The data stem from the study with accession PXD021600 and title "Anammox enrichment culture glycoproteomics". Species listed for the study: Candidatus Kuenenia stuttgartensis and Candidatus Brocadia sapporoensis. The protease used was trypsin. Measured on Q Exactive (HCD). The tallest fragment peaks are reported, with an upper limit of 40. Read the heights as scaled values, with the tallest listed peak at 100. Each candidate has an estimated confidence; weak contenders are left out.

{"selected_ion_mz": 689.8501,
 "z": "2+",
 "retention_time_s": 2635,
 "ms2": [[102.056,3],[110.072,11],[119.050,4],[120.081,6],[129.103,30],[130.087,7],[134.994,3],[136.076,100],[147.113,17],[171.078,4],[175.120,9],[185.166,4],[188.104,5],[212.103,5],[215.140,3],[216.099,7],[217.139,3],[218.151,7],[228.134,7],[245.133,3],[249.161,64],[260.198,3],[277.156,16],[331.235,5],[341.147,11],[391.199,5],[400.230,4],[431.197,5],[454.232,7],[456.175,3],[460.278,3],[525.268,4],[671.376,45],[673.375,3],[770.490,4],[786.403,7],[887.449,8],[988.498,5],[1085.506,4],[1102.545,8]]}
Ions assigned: 136.08 -> imm(Y), 249.16 -> a2, 671.38 -> y6, 129.10 -> y1-H2O, 147.11 -> y1, 277.16 -> b2, 341.15 -> internal PNE, 1102.55 -> y10, 887.45 -> y8, 218.15 -> y2, 786.40 -> y7, 454.23 -> internal PNEL, 130.09 -> y1-NH3, 228.13 -> internal LN, 216.10 -> internal NT, 212.10 -> internal PN, 331.24 -> y3, 188.10 -> internal NT-CO, 988.50 -> y9, 391.20 -> b3, 525.27 -> internal PNELA, 1085.51 -> y10-NH3, 102.06 -> imm(E), 456.18 -> internal DPNE, 460.28 -> y4
Leading candidate: YLNTTDPNELAK (0.99)
PTMs: none; Explained intensity: 85%; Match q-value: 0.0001; Protein: 3-isopropylmalate dehydratase small subunit (leuD, Q1Q105); Location: 22-33; Protein's organism: Kuenenia stuttgartiensis; Precursor neutral mass: 1377.686 Da; Residues whose order the peaks leave open: Y1-L2, P7-N8